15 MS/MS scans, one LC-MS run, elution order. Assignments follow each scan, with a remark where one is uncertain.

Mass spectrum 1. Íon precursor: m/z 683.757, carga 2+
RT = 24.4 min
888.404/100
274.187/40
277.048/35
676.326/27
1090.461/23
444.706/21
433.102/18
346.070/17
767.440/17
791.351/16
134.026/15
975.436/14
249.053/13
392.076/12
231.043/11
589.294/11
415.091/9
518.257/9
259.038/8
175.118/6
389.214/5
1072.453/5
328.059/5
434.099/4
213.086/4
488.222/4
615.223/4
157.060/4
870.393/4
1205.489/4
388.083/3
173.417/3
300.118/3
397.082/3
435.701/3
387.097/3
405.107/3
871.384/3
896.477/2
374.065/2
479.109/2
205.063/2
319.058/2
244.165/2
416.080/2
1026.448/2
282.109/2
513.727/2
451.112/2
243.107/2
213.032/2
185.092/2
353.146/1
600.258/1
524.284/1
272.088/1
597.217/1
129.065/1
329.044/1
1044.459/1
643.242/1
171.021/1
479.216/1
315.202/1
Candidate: C[Carboxymethyl]DS[Formyl]SPDSAEDVR
Confidence: 90%
Theoretical neutral mass: 1365.4991 Da
Peak identities: 134.026 -> a1; 175.118 -> y1; 185.092 -> int SP; 213.086 -> int PD; 249.053 -> a2; 259.038 -> b2-H2O; 274.187 -> y2; 277.048 -> b2; 282.109 -> int S[Formyl]SP-H2O; 300.118 -> int S[Formyl]SP; 374.065 -> b3-H2O; 389.214 -> y3; 392.076 -> b3; 435.701 -> y8-H2O++; 444.706 -> y8++; 451.112 -> a4; 479.109 -> b4; 479.216 -> y9-H2O++; 488.222 -> y9++; 518.257 -> y4; 589.294 -> y5; 615.223 -> int PDSAED; 676.326 -> y6; 791.351 -> y7; 870.393 -> y8-H2O; 871.384 -> y8-NH3; 888.404 -> y8; 975.436 -> y9; 1072.453 -> y10-H2O; 1090.461 -> y10; 1205.489 -> y11

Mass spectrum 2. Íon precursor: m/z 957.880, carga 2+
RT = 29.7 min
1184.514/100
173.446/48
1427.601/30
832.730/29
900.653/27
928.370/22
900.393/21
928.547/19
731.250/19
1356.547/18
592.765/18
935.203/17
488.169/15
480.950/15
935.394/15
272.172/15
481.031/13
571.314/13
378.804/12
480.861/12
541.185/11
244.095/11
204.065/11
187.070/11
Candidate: GDEGEAGDPGDDNN[Deamidated]DIAPR
Confidence: 75%
Other possibilities: GDEGEAGDPGDDN[Deamidated]NDIAPR (10%)
Peak identities (first sequence): 187.070 -> int EG; 272.172 -> y2; 488.169 -> b5; 541.185 -> b6-H2O; 571.314 -> y5; 592.765 -> y11++; 731.250 -> b8; 1184.514 -> y11; 1356.547 -> y13; 1427.601 -> y14

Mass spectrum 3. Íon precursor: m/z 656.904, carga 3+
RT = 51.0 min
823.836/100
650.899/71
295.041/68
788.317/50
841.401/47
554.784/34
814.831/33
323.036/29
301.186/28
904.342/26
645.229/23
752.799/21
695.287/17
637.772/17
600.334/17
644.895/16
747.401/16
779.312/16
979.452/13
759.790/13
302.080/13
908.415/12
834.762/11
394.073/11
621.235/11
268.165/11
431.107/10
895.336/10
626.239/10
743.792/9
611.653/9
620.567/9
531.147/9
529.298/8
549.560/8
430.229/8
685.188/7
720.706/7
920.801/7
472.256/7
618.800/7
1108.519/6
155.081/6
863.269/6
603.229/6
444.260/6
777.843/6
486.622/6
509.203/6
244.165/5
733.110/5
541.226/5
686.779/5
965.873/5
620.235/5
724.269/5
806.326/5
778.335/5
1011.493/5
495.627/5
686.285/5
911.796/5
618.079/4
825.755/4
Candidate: C[Carboxymethyl]C[Carboxymethyl]AADDKEAC[Carboxymethyl]FAVEGPK with a calcium ion in place of two protons (+37.947 Da); the site is not settled
Confidence: 90%
Peak identities: 155.081 -> int GP; 244.165 -> y2; 295.041 -> a2; 301.186 -> y3; 323.036 -> b2; 394.073 -> b3; 430.229 -> y4; 431.107 -> b7++; 486.622 -> b8-H2O++; 495.627 -> b8++; 529.298 -> y5; 531.147 -> b9++; 549.560 -> y15+++; 600.334 -> y6; 603.229 -> y16+++; 611.653 -> b10++; 618.079 -> b5; 618.800 -> y11++; 650.899 -> precursor-H2O+++; 685.188 -> b11++; 720.706 -> b12++; 733.110 -> b6; 743.792 -> y13-H2O++; 747.401 -> y7; 752.799 -> y13++; 779.312 -> y14-H2O++; 788.317 -> y14++; 814.831 -> y15-H2O++; 823.836 -> y15++; 825.755 -> b14-H2O++; 834.762 -> b14++; 863.269 -> b15++; 895.336 -> y16-H2O++; 904.342 -> y16++; 908.415 -> y8; 911.796 -> b16++; 979.452 -> y9

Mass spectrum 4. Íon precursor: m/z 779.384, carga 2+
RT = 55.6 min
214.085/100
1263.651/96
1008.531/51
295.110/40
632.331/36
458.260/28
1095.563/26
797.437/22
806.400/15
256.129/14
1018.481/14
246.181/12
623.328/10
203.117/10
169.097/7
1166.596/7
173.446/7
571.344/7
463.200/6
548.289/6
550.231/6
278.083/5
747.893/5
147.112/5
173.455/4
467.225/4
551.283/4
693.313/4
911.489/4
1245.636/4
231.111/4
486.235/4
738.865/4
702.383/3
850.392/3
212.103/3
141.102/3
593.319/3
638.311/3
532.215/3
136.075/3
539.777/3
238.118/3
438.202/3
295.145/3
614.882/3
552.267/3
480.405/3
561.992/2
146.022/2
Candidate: FM[Oxidation]PASPNPELPDVK
Confidence: 99%
Theoretical neutral mass: 1556.7545 Da
Peak identities: 141.102 -> int PA-CO; 147.112 -> y1; 169.097 -> int PA; 212.103 -> int PN; 231.111 -> b2-CH4SO; 238.118 -> int PAS-H2O; 246.181 -> y2; 256.129 -> int PAS; 295.110 -> b2; 458.260 -> y4; 463.200 -> b4; 467.225 -> int PASPN; 486.235 -> b5-CH4SO; 532.215 -> b5-H2O; 539.777 -> y10-NH3++; 548.289 -> y10++; 550.231 -> b5; 551.283 -> int PNPEL; 552.267 -> int PELPD; 571.344 -> y5; 623.328 -> y12-H2O++; 632.331 -> y12++; 797.437 -> y7; 911.489 -> y8; 1008.531 -> y9; 1095.563 -> y10; 1166.596 -> y11; 1245.636 -> y12-H2O; 1263.651 -> y12

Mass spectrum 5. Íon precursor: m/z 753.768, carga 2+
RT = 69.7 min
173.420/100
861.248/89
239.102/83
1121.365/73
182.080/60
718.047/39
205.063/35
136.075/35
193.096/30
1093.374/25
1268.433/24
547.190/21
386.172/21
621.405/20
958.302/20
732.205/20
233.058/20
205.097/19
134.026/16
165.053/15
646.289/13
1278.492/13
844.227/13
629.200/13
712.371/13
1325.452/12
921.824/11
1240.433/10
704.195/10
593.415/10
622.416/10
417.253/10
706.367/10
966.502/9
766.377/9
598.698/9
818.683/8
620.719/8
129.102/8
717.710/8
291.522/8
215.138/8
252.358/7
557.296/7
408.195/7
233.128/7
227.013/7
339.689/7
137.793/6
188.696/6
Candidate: C[Carboxymethyl]AC[Carboxymethyl]SNHEPYFGY
Confidence: 99%
Theoretical neutral mass: 1505.5228 Da
Peak identities: 134.026 -> a1; 136.075 -> imm(Y); 182.080 -> y1; 205.063 -> a2; 205.097 -> int FG; 233.058 -> b2; 239.102 -> y2; 386.172 -> y3; 646.289 -> y5; 732.205 -> b6; 844.227 -> b7-NH3; 861.248 -> b7; 958.302 -> b8; 1093.374 -> a9; 1121.365 -> b9; 1240.433 -> a10; 1268.433 -> b10; 1325.452 -> b11

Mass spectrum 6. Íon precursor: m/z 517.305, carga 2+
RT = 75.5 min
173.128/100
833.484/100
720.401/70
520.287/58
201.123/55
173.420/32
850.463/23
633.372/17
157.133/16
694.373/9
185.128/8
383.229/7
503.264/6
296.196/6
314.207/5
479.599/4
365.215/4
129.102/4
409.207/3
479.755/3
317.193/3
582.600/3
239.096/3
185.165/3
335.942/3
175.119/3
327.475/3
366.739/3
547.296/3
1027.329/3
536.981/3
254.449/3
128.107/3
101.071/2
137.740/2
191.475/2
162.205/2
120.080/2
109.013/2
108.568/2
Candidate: TVISLPTFR
Confidence: 99%
Theoretical neutral mass: 1032.5968 Da
Peak identities: 120.080 -> imm(F); 173.128 -> a2; 175.119 -> y1; 201.123 -> b2; 296.196 -> b3-H2O; 314.207 -> b3; 317.193 -> y5++; 383.229 -> b4-H2O; 503.264 -> y4-NH3; 520.287 -> y4; 633.372 -> y5; 720.401 -> y6; 833.484 -> y7

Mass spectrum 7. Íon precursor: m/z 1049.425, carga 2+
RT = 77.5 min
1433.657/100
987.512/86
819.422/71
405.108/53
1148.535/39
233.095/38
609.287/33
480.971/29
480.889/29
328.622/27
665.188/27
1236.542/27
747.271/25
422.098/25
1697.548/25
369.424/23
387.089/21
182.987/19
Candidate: C[Carboxymethyl]VC[Carboxymethyl]QDPTSC[Carboxymethyl]PAPIGEFEK
Confidence: 90%
Theoretical neutral mass: 2096.8377 Da
Peak identities: 233.095 -> a2; 405.108 -> int C[Carboxymethyl]QD; 609.287 -> y5; 665.188 -> b5; 819.422 -> y7; 987.512 -> y9; 1148.535 -> y10; 1433.657 -> y13

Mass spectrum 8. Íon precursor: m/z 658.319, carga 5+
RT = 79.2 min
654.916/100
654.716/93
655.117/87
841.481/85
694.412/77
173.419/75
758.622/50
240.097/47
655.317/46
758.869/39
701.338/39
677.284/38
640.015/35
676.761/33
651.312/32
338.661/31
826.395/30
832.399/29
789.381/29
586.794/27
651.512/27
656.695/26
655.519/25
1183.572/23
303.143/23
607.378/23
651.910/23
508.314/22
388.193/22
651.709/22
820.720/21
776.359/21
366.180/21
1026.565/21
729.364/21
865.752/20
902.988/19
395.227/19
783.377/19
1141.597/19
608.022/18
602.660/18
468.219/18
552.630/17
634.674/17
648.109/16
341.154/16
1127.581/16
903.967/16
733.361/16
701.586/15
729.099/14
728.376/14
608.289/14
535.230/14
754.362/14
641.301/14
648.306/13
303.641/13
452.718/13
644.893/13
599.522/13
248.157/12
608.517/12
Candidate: QQTQHAVEGDC[Carboxymethyl]DIHVLK[Carboxymethyl]QDGQFSVLFTK
Confidence: 40%
Peak identities: 240.097 -> b2-NH3; 248.157 -> y2; 303.143 -> b5-H2O++; 303.641 -> b5-NH3++; 338.661 -> b6-H2O++; 388.193 -> b7-H2O++; 395.227 -> y3; 452.718 -> b8-H2O++; 468.219 -> b4-H2O; 508.314 -> y4; 607.378 -> y5; 640.015 -> y16+++; 654.716 -> precursor-H2O^5; 654.916 -> precursor-NH3^5; 655.117 -> precursor-NH3^5 isotope; 655.317 -> precursor-NH3^5 2nd isotope; 655.519 -> precursor-NH3^5 3rd isotope; 676.761 -> b12-H2O++; 694.412 -> y6; 728.376 -> y12++; 776.359 -> b7-NH3; 789.381 -> y20+++; 832.399 -> y21+++; 841.481 -> y7; 902.988 -> y15++; 1026.565 -> y9; 1141.597 -> y10; 1183.572 -> y20++

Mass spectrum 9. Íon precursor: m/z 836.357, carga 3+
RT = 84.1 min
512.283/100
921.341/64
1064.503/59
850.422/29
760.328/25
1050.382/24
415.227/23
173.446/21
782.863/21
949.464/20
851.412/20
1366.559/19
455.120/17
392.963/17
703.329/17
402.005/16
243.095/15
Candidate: VPAGQSYFVDFGSTEC[Carboxymethyl]SC[Carboxymethyl]PPGGGK at M+1
Confidence: 90%
Theoretical neutral mass: 2505.0464 Da
Peak identities: 415.227 -> y5; 512.283 -> y6; 703.329 -> b7; 760.328 -> y8; 850.422 -> b8; 921.341 -> y9; 949.464 -> b9; 1050.382 -> y10; 1064.503 -> b10

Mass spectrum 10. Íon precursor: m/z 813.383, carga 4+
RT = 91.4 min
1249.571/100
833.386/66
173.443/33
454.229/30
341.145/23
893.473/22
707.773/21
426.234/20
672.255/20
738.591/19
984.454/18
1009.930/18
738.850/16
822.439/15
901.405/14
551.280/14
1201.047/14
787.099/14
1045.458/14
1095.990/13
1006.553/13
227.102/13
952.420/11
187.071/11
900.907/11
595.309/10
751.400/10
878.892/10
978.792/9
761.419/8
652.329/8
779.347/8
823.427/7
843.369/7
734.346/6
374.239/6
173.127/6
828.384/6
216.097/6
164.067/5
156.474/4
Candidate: DAIPENLPPLTADFAEDKDVC[Carboxymethyl]K[Carboxymethyl]NYQEAK
Confidence: 20%
Other possibilities: DAIPENLPPLTADFAEDK[Carboxymethyl]DVC[Carboxymethyl]KNYQEAK (15%)
Peak identities (first sequence): 187.071 -> b2; 227.102 -> int PE; 341.145 -> int PEN; 454.229 -> int IPEN; 551.280 -> int PENLP; 595.309 -> int PPLTAD; 734.346 -> y6-H2O; 738.591 -> y25++++; 833.386 -> y21+++; 843.369 -> y13++; 878.892 -> y14++; 952.420 -> y15++; 984.454 -> y25+++; 1009.930 -> y16++; 1045.458 -> y17++; 1095.990 -> y18++; 1201.047 -> y20++; 1249.571 -> y21++

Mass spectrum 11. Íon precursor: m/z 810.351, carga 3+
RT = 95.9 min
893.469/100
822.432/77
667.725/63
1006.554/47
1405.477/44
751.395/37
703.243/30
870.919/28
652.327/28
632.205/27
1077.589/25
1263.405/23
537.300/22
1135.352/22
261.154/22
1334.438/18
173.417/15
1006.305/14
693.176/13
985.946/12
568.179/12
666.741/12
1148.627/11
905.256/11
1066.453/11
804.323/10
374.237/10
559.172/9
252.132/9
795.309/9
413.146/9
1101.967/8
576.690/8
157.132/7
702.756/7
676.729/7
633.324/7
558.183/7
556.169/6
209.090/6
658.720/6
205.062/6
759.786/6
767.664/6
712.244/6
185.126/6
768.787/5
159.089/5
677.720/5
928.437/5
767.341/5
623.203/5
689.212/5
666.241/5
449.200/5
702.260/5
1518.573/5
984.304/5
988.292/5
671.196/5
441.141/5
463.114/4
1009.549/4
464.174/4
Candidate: EPAC[Carboxymethyl]DDPDTEQAALAAVDYINK + a sodium ion in place of a proton (+21.982 Da) (site open)
Confidence: 90%
Peak identities: 157.132 -> int AL-CO; 185.126 -> int AL; 209.090 -> b2-H2O; 261.154 -> y2; 374.237 -> y3; 441.141 -> b4-H2O; 449.200 -> int AVDY; 463.114 -> int AC[Carboxymethyl]DD; 537.300 -> y4; 556.169 -> b5-H2O; 652.327 -> y5; 671.196 -> b6-H2O; 689.212 -> b6; 751.395 -> y6; 822.432 -> y7; 870.919 -> y16++; 893.469 -> y8; 905.256 -> b8-H2O; 928.437 -> y17++; 985.946 -> y18++; 1006.305 -> b9-H2O; 1006.554 -> y9; 1066.453 -> y19++; 1077.589 -> y10; 1101.967 -> y20++; 1135.352 -> b10-H2O; 1148.627 -> y11; 1263.405 -> b11-H2O; 1334.438 -> b12-H2O; 1405.477 -> b13-H2O

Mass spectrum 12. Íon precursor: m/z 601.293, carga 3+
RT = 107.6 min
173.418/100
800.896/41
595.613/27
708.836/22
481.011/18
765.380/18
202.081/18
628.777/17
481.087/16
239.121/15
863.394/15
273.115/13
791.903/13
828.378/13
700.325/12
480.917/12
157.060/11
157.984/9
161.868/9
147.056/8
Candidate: SNALDIIFQTDLTGQK, carrying a calcium ion in place of two protons (+37.947 Da) at an undetermined site
Confidence: 25%
Peak identities: 202.081 -> b2; 273.115 -> b3; 595.613 -> precursor-NH3+++; 700.325 -> y12-NH3++; 708.836 -> y12++; 765.380 -> y13++; 800.896 -> y14++

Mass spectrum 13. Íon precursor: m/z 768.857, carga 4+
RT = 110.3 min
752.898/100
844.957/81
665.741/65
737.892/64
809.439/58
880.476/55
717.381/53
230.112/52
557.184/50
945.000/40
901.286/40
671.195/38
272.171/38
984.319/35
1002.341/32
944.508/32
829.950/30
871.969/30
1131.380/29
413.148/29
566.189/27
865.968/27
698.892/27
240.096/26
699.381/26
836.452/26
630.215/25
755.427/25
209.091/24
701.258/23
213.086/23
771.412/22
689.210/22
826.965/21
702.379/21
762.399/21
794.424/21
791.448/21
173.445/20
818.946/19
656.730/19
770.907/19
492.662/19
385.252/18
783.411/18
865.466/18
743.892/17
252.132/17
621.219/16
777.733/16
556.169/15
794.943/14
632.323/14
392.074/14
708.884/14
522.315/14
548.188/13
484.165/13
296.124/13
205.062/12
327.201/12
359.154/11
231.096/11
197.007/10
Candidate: EPAC[Carboxymethyl]DDPDTEQAALAAVDYINK[Hex]HLPR
Confidence: 35%
Peak identities: 209.091 -> b2-H2O; 272.171 -> y2; 327.201 -> int AALA; 359.154 -> int TEQ; 385.252 -> y3; 392.074 -> int C[Carboxymethyl]DD; 522.315 -> y4; 556.169 -> b5-H2O; 671.195 -> b6-H2O; 689.210 -> b6; 708.884 -> y10++; 770.907 -> y12-H2O++; 771.412 -> y12-NH3++; 836.452 -> y13++; 871.969 -> y14++; 901.286 -> b8; 984.319 -> b9-H2O; 1002.341 -> b9; 1131.380 -> b10

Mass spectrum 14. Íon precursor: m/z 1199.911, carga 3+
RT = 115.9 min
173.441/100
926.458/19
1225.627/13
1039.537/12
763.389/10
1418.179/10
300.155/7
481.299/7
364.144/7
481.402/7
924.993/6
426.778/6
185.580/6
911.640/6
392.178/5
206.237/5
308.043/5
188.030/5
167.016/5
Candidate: IDAVYEAPQEEKAVFFAGNEYWIYSASTLER at M+1
Confidence: 60%
Peak identities: 300.155 -> b3; 392.178 -> int VYE; 763.389 -> y7; 926.458 -> y8; 1039.537 -> y9; 1225.627 -> y10; 1418.179 -> y24++

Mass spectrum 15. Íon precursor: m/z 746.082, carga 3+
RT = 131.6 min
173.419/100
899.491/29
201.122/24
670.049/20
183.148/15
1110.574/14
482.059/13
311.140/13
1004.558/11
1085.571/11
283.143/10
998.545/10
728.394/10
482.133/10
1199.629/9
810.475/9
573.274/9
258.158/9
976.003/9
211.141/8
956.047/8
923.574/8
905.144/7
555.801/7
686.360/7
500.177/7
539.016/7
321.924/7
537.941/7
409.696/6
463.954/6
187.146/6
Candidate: EVPLSALTNILSAQLISHW[Oxidation]K
Confidence: 30%
Other possibilities: EVPLSALTNILSAQLISH[Oxidation]WK (10%)
Peak identities (first sequence): 201.122 -> a2; 573.274 -> y4; 686.360 -> y5; 899.491 -> y16++; 956.047 -> y17++; 998.545 -> y8; 1004.558 -> y18++; 1085.571 -> y9

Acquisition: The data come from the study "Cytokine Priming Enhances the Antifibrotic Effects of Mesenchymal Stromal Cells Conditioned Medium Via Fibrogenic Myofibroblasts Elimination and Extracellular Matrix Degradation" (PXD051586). Species of origin: Homo sapiens. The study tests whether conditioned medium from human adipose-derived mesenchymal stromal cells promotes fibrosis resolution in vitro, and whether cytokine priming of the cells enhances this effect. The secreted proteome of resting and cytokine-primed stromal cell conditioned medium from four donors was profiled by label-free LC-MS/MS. Protein cleavage by trypsin. The spectra were recorded on Orbitrap Fusion.